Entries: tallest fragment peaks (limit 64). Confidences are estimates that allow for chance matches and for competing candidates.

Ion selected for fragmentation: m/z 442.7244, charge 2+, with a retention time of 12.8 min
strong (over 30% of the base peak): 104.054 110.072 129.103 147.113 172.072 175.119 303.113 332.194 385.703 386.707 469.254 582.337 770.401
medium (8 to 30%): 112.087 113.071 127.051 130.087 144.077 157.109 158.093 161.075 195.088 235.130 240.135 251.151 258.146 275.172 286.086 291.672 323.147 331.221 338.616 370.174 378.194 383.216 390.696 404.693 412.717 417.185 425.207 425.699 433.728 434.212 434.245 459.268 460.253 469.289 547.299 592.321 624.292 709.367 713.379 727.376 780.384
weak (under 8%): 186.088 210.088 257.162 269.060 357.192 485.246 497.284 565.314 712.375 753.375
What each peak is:
y1-H2O	129.103
y3	332.194
b2	172.072
Imm-H	110.072
y5	582.337
y4	469.254
Imm-M	104.054
y1	147.113
y7	770.401
b3	303.113
y7(2+)	385.703
y1-NH3	130.087
p-NH3(2+)	434.212
a2	144.077
y6	713.379
y2-NH3	258.146
y5(2+)	291.672
LH internal	251.151
y2	275.172
b3-NH3	286.086
HGQ internal	323.147
y4(2+)	235.130
GQ-CO internal	158.093
HG internal	195.088
y2-H2O	257.162
y5-NH3	565.314
y6(2+)	357.192
y7-NH3	753.375
GQ internal	186.088
Likeliest peptide: NGMLHGQK (0.99)
Mods: none | Formula: C36H61N13O11S | Backbone bonds with an ion: 7 of 7 | Observed mass: 883.434 Da | Order not fixed by the main ion series: none

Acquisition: Digestion was done with trypsin. Run on Q Exactive HF-X.